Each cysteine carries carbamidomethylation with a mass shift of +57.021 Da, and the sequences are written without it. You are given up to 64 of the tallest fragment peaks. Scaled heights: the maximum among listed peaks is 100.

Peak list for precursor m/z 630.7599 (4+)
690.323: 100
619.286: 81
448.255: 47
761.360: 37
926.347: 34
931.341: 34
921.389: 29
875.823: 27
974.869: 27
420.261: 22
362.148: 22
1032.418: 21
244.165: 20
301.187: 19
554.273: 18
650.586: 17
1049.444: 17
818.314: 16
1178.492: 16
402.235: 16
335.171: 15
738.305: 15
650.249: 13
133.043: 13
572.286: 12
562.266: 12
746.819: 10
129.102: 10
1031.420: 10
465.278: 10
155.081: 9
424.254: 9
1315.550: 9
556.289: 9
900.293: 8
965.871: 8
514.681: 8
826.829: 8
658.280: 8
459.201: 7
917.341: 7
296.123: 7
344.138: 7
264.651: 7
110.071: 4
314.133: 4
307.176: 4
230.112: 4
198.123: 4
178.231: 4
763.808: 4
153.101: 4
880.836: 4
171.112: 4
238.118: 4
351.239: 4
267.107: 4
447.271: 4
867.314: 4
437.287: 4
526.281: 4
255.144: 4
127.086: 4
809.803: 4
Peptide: unidentified
Precursor neutral mass: 2519.010 Da

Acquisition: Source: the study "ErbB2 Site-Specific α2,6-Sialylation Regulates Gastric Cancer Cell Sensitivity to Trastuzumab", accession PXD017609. Sample source (organism): Homo sapiens. The study maps site-specific N-glycosylation of the ErbB2 receptor in gastric cancer cells and asks how ST6Gal1-mediated alpha2,6-sialylation affects trastuzumab sensitivity. ErbB2 was immunoprecipitated from NCI-N87 wild-type and three CRISPR ST6GAL1 knockout clones (two biological replicates), gel-purified and analysed by glycoproteomics. The digest was prepared with trypsin. Acquisition: HCD on Orbitrap Fusion.